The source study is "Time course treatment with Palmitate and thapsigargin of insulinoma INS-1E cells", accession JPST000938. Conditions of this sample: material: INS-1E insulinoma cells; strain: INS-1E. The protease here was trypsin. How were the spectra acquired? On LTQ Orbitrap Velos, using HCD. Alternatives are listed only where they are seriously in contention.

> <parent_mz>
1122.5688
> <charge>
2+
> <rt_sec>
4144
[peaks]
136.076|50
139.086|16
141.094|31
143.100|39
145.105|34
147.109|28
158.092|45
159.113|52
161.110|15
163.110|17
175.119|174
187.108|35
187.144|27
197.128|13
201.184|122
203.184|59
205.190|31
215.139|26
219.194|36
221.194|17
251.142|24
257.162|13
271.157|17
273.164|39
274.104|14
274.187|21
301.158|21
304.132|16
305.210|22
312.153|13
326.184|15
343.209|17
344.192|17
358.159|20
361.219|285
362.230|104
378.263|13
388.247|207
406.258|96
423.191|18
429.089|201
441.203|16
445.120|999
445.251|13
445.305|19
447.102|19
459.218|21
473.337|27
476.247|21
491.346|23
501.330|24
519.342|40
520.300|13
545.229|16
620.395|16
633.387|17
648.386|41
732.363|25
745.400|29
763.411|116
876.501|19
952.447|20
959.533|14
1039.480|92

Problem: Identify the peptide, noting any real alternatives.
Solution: (+304.21)-TLEDLTLDSGYGGAADSVR
Certainty: 0.99

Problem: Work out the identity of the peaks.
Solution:
Imm-Y: 136.076
y1-NH3: 158.092
y1: 175.119
y2-NH3: 257.162
internal-ADS: 274.104
y2: 274.187
tag ion: 305.210
y3-H2O: 343.209
y3-NH3: 344.192
internal-LED: 358.159
y3: 361.219
a1: 378.263
b1: 406.258
y4-NH3: 459.218
y4: 476.247
a2: 491.346
b2-H2O: 501.330
b2: 519.342
a3: 620.395
b3: 648.386
y8: 732.363
b4-H2O: 745.400
b4: 763.411
b5: 876.501
y10: 952.447
b6-H2O: 959.533
y11: 1039.480

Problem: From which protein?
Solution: Ankyrin repeat- and BTB/POZ domain-containing protein 3 (Abtb3, D4AC89, Rattus norvegicus), residues 12 to 30.

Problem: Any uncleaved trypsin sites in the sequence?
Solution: No missed cleavages.